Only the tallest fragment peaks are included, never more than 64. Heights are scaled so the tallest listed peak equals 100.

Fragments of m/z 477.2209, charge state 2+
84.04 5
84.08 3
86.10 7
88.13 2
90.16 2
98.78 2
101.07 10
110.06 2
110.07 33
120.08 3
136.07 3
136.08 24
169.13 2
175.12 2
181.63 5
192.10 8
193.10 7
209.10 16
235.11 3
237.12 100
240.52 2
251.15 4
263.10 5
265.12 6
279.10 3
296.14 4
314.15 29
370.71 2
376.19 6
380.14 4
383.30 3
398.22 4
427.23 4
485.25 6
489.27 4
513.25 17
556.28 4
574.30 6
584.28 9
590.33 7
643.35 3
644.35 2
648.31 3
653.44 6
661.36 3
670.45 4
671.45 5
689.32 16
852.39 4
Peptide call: TYDFIHAS - probable, 95%
Modified residues: none
Elemental formula: C44H60N10O14
Theoretical neutral mass: 952.4290 Da
Matched intensity: 71%
Observed mass: 952.427 Da
Peak labels: 314.15 = y3, 427.23 = y4, 574.30 = y5, 689.32 = y6, 852.39 = y7, 265.12 = b2, 380.14 = b3, 296.14 = y3-H2O, 556.28 = y5-H2O, 237.12 = a2, 209.10 = int. HA, 235.11 = int. DF-CO, 251.15 = int. IH, 263.10 = int. DF, 279.10 = int. YD, 398.22 = int. FIH, 513.25 = int. DFIH, 86.10 = imm L/I, 110.07 = imm H, 120.08 = imm F, 136.08 = imm Y

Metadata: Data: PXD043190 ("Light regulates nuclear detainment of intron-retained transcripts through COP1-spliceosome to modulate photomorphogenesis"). This sample is of Arabidopsis thaliana origin. The protein sample was treated with trypsin for digestion. Instrument: Orbitrap Fusion, HCD.